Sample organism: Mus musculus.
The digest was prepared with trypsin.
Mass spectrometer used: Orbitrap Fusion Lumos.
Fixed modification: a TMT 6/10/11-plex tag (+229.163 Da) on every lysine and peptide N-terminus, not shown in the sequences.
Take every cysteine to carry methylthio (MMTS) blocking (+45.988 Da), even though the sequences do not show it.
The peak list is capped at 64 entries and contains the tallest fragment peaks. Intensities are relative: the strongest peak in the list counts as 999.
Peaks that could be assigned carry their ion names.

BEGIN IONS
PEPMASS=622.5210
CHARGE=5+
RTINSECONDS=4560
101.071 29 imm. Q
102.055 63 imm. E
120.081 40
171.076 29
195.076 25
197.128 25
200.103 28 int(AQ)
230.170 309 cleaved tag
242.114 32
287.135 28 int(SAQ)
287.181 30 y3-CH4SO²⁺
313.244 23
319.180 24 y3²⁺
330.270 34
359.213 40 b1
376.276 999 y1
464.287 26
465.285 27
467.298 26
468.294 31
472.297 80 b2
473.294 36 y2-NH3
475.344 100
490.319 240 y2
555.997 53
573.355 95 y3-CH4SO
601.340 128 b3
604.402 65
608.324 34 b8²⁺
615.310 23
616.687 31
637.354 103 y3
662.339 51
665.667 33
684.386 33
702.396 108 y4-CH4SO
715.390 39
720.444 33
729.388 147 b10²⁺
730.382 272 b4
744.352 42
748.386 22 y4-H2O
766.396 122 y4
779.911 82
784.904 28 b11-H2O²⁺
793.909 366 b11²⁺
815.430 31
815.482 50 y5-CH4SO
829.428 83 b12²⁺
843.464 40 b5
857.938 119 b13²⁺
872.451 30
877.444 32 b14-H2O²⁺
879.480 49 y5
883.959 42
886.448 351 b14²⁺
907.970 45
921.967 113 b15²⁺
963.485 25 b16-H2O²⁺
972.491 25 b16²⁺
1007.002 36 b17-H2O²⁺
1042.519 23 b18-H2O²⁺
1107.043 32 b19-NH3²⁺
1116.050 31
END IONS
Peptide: ELEEISERLEEAGGATSAQIEM[Oxidation]NK [very high]
Formula: C124[13C]8H220N32[15N]2O49S
Calculated monoisotopic mass: 3107.5698 Da
Precursor mass error: -0.4 ppm
Explained intensity: 80%
Bonds covered: 18 of 23
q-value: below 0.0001
Stretches of unproven order: S6-R8, L9-E10, S17-Q19